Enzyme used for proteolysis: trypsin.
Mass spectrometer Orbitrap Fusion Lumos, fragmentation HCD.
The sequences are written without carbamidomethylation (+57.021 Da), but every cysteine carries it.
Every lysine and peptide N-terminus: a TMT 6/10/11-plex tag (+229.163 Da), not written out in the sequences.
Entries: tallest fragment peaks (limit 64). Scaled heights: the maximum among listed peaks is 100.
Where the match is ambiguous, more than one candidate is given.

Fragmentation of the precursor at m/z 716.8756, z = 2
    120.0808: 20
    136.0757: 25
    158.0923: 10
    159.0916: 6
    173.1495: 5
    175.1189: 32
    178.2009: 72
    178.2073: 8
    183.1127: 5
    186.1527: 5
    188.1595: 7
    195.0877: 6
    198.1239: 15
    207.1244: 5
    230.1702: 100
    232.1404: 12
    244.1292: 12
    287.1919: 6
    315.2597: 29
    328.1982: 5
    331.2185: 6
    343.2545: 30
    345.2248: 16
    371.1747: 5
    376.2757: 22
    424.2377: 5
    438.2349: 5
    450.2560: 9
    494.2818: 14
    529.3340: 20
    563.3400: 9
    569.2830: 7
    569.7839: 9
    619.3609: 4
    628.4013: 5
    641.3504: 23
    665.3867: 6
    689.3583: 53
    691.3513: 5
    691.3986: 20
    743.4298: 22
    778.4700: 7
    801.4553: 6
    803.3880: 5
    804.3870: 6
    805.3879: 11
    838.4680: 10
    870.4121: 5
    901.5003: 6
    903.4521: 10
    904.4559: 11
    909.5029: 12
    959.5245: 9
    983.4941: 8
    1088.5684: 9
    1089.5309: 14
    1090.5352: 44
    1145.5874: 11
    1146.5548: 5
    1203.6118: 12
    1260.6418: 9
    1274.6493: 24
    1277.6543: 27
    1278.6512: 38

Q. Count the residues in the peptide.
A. The peptide has 10 residues.

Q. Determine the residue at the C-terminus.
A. It is arginine (R).

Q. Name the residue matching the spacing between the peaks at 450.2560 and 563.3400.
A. The observed gap, 113.0840, agrees with the residue mass of leucine or isoleucine (L/I), 113.0841.

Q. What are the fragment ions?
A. 175.12 y1 | 232.14 y2 | 870.41 y7 | 983.49 y8 | 1146.55 y9 | 287.19 b1 | 450.26 b2 | 563.34 b3 | 691.40 b4 | 838.47 b5 | 909.50 b6 | 158.09 y1-NH3 | 120.08 F immonium | 136.08 Y immonium | 230.17 whole tag

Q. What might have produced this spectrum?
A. GYLQFAYEGR, 0.99

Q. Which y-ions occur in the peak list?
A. y1, y2, y7, y8 and y9.

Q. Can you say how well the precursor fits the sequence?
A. Error in ppm: +1.2 (calculated m/z 716.8748).

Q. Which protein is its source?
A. H-2 class I histocompatibility antigen, D-B alpha chain (H2-D1, P01899), residues 136 to 145; number of other genes with the same peptide: 7.

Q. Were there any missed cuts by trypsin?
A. No site was missed.